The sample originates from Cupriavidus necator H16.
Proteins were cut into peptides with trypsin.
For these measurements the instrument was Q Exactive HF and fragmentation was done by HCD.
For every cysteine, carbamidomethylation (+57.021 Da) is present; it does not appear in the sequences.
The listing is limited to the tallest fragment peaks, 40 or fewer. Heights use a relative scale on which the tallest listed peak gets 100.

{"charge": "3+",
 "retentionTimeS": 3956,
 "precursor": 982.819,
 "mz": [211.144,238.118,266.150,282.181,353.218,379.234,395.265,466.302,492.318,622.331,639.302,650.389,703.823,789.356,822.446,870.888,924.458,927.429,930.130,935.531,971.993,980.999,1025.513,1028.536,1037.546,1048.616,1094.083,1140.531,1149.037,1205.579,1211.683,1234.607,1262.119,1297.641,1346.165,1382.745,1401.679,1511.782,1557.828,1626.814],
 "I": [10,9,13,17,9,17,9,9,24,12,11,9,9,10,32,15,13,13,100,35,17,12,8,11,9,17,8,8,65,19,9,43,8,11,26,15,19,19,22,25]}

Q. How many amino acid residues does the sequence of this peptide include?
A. It has 26 residues.

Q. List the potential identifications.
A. GTPPALLPECFHN[Deamidated]EGNYIISLSNFVR (0.98)

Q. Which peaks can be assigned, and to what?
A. 211.144: LP internal, 238.118: b3-H2O, 266.150: PPA internal, 282.181: PAL internal, 379.234: PPAL internal, 395.265: PALL internal, 492.318: PPALL internal, 622.331: y5, 650.389: b7, 822.446: y7, 930.130: y24+++, 935.531: y8, 1048.616: y9, 1140.531: y19-NH3++, 1149.037: y19++, 1205.579: y20++, 1211.683: y10, 1262.119: y21++, 1297.641: y22++, 1346.165: y23++, 1382.745: y12, 1511.782: y13, 1626.814: y14